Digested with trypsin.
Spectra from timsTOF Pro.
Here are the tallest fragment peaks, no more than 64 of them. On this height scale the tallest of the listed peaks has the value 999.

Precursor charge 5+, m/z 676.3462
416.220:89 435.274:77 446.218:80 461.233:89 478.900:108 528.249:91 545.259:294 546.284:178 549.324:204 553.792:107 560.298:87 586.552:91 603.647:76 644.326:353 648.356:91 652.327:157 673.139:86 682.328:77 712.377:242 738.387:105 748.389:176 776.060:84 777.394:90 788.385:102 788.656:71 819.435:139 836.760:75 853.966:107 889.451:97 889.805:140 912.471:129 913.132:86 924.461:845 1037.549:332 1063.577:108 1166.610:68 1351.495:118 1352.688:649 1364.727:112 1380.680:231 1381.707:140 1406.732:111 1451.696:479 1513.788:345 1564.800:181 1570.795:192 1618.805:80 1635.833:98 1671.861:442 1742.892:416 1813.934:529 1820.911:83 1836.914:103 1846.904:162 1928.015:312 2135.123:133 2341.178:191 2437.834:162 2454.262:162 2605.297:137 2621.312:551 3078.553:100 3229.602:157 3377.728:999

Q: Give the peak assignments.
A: y(3)+ +FIR = 435.27 | y(4)+ +N = 549.32 | y(5)+ +Y = 712.38 | y(7)+ +PD = 924.46 | y(8)+ +L = 1037.55 | y(10)++ +HE = 652.33 | y(12)+ +PI = 1513.79 | y(13)+ +G = 1570.80 | y(14)+ +T = 1671.86 | y(15)+ +A = 1742.89 | y(16)+ +A = 1813.93 | y(19)+ +HAL = 2135.12 | y(23)+ = 2621.31 | b(4)+ = 416.22 | b(5)+ +E = 545.26 | b(6)+ +V = 644.33 | b(12)+ = 1380.68 | b(13)+ +A = 1451.70 | b(14)+ +L = 1564.80 | b(15)+ +A = 1635.83 | b(22)+ = 2341.18 | b(23)+ +L = 2454.26 | b(25)+++ +PD = 889.45 | y(12)-H2O++ = 748.39 | y(13)-NH3++ = 777.39 | b(12)-NH3++ = 682.33 | b(15)-NH3+ = 1618.81 | b(18)-H2O+ = 1846.90 | a(12)+ = 1352.69 | p+ = 3377.73

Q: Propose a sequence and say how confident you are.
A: KTADEVINDKEHALAATGPIHELPDYNFIR
Posterior probability: 0.99
Competing matches: none close

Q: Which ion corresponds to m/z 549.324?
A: Identity of m/z 549.324: y(4)+ - the last 4 residues (NFIR), charge 1+.